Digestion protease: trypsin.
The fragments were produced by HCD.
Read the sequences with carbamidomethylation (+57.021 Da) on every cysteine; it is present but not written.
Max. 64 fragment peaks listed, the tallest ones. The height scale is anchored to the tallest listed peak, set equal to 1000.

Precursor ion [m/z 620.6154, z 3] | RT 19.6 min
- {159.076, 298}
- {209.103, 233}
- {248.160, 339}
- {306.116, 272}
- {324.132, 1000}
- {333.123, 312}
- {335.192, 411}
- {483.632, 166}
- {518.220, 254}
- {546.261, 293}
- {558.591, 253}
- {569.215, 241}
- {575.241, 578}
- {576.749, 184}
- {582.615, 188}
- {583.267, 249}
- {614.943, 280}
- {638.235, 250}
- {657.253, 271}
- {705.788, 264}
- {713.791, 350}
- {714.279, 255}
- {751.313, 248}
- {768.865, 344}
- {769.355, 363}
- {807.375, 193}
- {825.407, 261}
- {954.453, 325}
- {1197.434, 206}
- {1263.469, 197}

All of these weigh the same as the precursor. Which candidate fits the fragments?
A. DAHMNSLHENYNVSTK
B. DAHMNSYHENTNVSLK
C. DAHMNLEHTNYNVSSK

Best fit: A
Ion matches (b and y): 11 for A, 3 for B and 3 for C.

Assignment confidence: firm
Peak labels: a2 (159.076), int. AH (209.103), y2 (248.160), b3-H2O (306.116), b3 (324.132), int. MNS (333.123), y3 (335.192), b9^2 (518.220), y9^2 (546.261), b5 (569.215), b10^2 (575.241), parent-NH3^3 (614.943), b6-H2O (638.235), b12^2 (713.791), b7-H2O (751.313), y13^2 (768.865), y7 (825.407), y8 (954.453)